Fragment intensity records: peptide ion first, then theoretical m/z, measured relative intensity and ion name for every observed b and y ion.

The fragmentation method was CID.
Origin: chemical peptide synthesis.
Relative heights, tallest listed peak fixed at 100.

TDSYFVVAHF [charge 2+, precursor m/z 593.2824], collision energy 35
217.082 <24> (b(2))
286.663 <4> (y(5)++)
303.145 <25> (y(2))
304.114 <12> (b(3))
360.197 <1> (y(6)++)
374.182 <32> (y(3))
441.729 <4> (y(7)++)
467.177 <14> (b(4))
473.251 <100> (y(4))
485.245 <11> (y(8)++)
510.743 <36> (b(9)++)
542.759 <2> (y(9)++)
572.319 <76> (y(5))
614.246 <18> (b(5))
713.314 <40> (b(6))
719.388 <100> (y(6))
812.383 <23> (b(7))
882.451 <30> (y(7))
883.420 <39> (b(8))
969.483 <81> (y(8))
1020.479 <25> (b(9))
1084.510 <2> (y(9))

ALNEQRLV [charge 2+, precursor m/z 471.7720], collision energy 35
185.128 <30> (b(2))
231.170 <10> (y(2))
299.171 <13> (b(3))
356.690 <30> (b(6)++)
379.711 <80> (y(6)++)
387.271 <27> (y(3))
413.233 <60> (b(7)++)
428.214 <27> (b(4))
436.253 <27> (y(7)++)
515.330 <50> (y(4))
556.273 <10> (b(5))
644.373 <33> (y(5))
712.374 <27> (b(6))
758.416 <100> (y(6))
825.458 <20> (b(7))

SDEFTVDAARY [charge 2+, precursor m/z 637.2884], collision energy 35
182.081 <3> (y(1))
203.066 <7> (b(2))
332.109 <21> (b(3))
338.182 <31> (y(2))
398.203 <2> (y(7)++)
409.219 <26> (y(3))
479.177 <24> (b(4))
480.257 <28> (y(4))
536.259 <7> (y(9)++)
546.751 <100> (b(10)++)
580.225 <31> (b(5))
593.772 <2> (y(10)++)
595.283 <100> (y(5))
679.293 <23> (b(6))
694.352 <52> (y(6))
794.320 <10> (b(7))
795.400 <63> (y(7))
865.357 <10> (b(8))
936.395 <15> (b(9))
942.468 <22> (y(8))
1071.510 <5> (y(9))
1092.496 <30> (b(10))